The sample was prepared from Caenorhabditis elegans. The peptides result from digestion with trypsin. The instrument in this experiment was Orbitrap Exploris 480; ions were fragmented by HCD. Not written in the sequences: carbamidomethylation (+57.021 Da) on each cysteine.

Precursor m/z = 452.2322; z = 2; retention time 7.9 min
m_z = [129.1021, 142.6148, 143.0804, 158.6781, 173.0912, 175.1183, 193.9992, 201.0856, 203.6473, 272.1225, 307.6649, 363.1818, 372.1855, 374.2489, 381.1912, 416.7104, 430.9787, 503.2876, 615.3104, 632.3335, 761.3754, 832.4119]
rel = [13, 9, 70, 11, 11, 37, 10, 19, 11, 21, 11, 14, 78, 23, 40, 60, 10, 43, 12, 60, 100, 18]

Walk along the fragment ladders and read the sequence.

The precursor appears at m/z 452.2322 with charge 2+; its neutral mass is 902.450 Da.

y ions in order from the C-terminus, measured from water plus a proton (19.018):
y1 175.1183: +156.1005 = R
y3 374.2489: +199.1306 = a gap that could be A + K
y4 503.2876: +129.0387 = E
y5 632.3335: +129.0459 = E
y6 761.3754: +129.0419 = E
y7 832.4119: +71.0365 = A
From the end of the y ladder to the whole peptide (MH+): 71.05 = A

b-ion series, N-terminus onward, starting at 1.007 (a proton):
b2 143.0804: +142.0731 = a mass that would fit A + A
b3 272.1225: +129.0421 = E

The steps fix AAEEE<199.1306>R, where a mass stands for residues that they leave open.

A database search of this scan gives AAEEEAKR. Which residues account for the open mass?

AK accounts for the 199.1306 gap (calc. 199.132).
The peptide's calculated mass is 902.446 Da.

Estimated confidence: 0.99
Peak identities:
- 761.3754: y6
- 372.1855: y6-H2O(2+)
- 143.0804: b2
- 416.7104: y7(2+)
- 632.3335: y5
- 503.2876: y4
- 381.1912: y6(2+)
- 175.1183: y1
- 374.2489: y3
- 272.1225: b3
- 201.0856: internal AE
- 832.4119: y7
- 615.3104: y5-NH3
- 173.0912: internal AE-CO
- 307.6649: y5-H2O(2+)